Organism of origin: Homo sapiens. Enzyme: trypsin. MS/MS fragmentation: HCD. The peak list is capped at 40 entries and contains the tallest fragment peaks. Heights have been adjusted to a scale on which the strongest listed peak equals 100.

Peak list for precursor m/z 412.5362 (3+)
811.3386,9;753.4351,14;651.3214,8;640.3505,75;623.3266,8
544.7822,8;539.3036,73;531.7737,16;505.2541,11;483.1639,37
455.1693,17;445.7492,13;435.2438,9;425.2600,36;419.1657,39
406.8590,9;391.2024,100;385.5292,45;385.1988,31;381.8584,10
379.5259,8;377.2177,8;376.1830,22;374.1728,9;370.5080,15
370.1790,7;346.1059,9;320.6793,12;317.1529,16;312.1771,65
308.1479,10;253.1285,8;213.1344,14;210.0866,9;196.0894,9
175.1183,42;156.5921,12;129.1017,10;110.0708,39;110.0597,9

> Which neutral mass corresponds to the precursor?
The calculation (m/z − 1.00728) × 3 returns 1234.587 Da.

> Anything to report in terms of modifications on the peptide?
Yes, this peptide carries acetylation on the N-terminus.

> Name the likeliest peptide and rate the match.
[Acetyl]-MGDHLTNLHR (prob. 99%)

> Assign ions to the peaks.
110.07 = Imm-H | 156.59 = y2++ | 175.12 = y1 | 213.13 = y3++ | 312.18 = y2 | 320.68 = y5++ | 346.11 = b3 | 377.22 = y6++ | 406.86 = precursor-NH3+++ | 425.26 = y3 | 445.75 = y7++ | 455.17 = a4 | 483.16 = b4 | 531.77 = y9++ | 539.30 = y4 | 623.33 = y5-NH3 | 640.35 = y5 | 753.44 = y6 | 811.34 = b7

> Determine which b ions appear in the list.
b3, b4 and b7.

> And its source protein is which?
Ferritin light chain (FTL, P02792), residues 145 to 154.

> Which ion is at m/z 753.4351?
m/z 753.4351 is labelled y6, which refers to the last 6 residues (LTNLHR), charge 1+.